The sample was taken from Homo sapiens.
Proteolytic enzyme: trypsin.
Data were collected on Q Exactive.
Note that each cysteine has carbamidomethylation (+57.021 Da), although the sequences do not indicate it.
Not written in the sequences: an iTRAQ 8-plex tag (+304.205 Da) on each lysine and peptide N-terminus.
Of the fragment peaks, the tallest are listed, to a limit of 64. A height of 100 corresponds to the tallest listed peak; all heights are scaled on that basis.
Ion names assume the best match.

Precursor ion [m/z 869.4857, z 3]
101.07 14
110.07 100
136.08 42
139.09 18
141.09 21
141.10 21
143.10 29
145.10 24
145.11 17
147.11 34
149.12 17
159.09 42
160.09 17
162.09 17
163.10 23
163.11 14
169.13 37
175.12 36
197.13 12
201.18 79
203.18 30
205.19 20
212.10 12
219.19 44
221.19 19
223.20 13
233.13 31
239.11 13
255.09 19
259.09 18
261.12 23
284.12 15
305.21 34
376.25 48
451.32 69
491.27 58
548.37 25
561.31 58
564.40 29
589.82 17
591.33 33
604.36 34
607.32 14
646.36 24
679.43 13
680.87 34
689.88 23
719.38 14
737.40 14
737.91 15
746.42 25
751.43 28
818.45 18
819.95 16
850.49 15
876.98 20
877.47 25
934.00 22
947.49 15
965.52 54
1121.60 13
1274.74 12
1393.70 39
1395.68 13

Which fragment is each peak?
- y(1), 451.32
- y(2), 564.40
- y(3), 679.43
- b(1), 376.25
- b(2), 491.27
- b(3), 604.36
- b(4), 751.43
- b(5), 850.49
- b(6), 965.52
- y(8)-17^2, 589.82
- immonium H, 110.07
- intact tag, 305.21

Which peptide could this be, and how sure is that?
ADIFVDPVLHTACALDIK [very strong]

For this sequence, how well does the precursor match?
m/z calculated: 869.4872. Resulting error: -1.8 ppm.

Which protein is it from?
Golgi apparatus protein 1 (GLG1, Q92896), residues 1059 to 1076.

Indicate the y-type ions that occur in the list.
y1, y2 and y3.

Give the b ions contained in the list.
b1, b2, b3, b4, b5 and b6.